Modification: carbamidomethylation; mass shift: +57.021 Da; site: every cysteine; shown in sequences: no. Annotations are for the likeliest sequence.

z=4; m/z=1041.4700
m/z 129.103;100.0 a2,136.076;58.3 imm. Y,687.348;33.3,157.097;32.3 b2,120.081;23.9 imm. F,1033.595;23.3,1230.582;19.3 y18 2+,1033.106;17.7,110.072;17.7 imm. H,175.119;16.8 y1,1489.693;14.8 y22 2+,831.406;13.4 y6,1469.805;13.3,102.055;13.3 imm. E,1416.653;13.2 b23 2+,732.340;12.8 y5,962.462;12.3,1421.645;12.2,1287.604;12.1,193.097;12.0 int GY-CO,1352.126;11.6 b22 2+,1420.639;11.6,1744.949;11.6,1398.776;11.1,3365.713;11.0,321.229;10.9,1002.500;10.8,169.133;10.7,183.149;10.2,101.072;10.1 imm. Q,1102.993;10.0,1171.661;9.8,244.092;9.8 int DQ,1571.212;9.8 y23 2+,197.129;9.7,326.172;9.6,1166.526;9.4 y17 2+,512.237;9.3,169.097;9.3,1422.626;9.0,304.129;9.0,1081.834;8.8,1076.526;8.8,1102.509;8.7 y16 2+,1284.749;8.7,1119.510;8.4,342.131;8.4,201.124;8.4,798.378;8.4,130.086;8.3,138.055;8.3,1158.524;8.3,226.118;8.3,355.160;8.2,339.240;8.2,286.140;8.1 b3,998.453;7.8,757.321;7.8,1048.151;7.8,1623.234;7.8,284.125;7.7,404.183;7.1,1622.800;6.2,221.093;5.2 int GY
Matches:
* GVEGYGNDQTYFEEIKQFYYRDEFSHQVQEWNR with an M+1 precursor (tentative)
* GVEGYGN[Deamidated]DQTYFEEIKQFYYRDEFSHQVQEWNR (speculative)
* GVEGYGNDQ[Deamidated]TYFEEIKQFYYRDEFSHQVQEWNR (speculative)
Organism: Homo sapiens
Measured neutral mass: 4161.851 Da (M+1 peak)

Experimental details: The sample under study is from Homo sapiens. Breast tumor biopsy proteomes were interpreted against reference proteome profiles of primary mammary fibroblasts (quiescent, TGFβ- or IL-1β-treated) and of a breast carcinoma cell line. This dataset holds the reference profile of untreated ZR-75-1 breast cancer cells, cytoplasmic fraction, analysed by label-free shotgun proteomics. Protease: trypsin. MS/MS fragmentation: HCD.